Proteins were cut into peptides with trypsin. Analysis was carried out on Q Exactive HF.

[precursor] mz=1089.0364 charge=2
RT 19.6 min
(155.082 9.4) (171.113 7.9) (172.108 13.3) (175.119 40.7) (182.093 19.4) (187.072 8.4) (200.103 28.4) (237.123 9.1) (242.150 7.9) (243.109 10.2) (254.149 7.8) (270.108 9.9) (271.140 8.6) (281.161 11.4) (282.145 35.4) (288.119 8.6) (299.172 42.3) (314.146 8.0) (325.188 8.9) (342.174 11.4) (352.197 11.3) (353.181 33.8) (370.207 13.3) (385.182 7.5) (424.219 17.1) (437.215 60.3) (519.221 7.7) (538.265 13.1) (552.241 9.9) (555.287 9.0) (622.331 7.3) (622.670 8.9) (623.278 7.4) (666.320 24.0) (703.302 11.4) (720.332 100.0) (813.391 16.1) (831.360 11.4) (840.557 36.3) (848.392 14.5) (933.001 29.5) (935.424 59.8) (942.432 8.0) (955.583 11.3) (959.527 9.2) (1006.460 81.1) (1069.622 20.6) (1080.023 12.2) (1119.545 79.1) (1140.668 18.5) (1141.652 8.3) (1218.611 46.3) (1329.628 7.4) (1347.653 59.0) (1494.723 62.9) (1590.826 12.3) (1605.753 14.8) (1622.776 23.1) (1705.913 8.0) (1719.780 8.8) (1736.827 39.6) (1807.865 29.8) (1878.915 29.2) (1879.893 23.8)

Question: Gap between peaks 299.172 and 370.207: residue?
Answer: Taking the difference yields 71.035, in agreement with alanine (A), residue mass 71.037.

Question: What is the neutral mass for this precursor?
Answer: That works out to 2176.058 Da: (m/z − 1.00728) × 2.

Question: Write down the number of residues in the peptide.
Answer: Peptide length = 20 residues.

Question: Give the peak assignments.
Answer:
  175.119 y1
  437.215 y3
  552.241 y4
  623.278 y5
  720.332 y6
  848.392 y7
  935.424 y8
  1006.460 y9
  1119.545 y10
  1218.611 y11
  1347.653 y12
  1494.723 y13
  1622.776 y14
  1736.827 y15
  1807.865 y16
  1878.915 y17
  200.103 b2
  299.172 b3
  370.207 b4
  555.287 b6
  703.302 y6-NH3
  831.360 y7-NH3
  1605.753 y14-NH3
  182.093 b2-H2O
  281.161 b3-H2O
  282.145 b3-NH3
  352.197 b4-H2O
  353.181 b4-NH3
  424.219 b5-NH3
  538.265 b6-NH3
  666.320 b7-NH3
  813.391 b8-NH3
  942.432 b9-NH3
  172.108 a2
  1080.023 prec-H2O 2+
  171.113 AV internal
  187.072 AD internal
  242.150 AVA internal
  243.109 NQ internal
  314.146 ANQ internal
  385.182 AANQ internal
  519.221 NQFE internal

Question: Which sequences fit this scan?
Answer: QAVAANQFEVLASQPADFDR (0.99)

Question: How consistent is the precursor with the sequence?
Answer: Error +1.5 ppm vs. calculated m/z 1089.0347.

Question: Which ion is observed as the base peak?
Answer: m/z 720.332 is labelled y6, which refers to the last 6 residues (PADFDR), charge 1+.

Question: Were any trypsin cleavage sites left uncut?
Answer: It has none.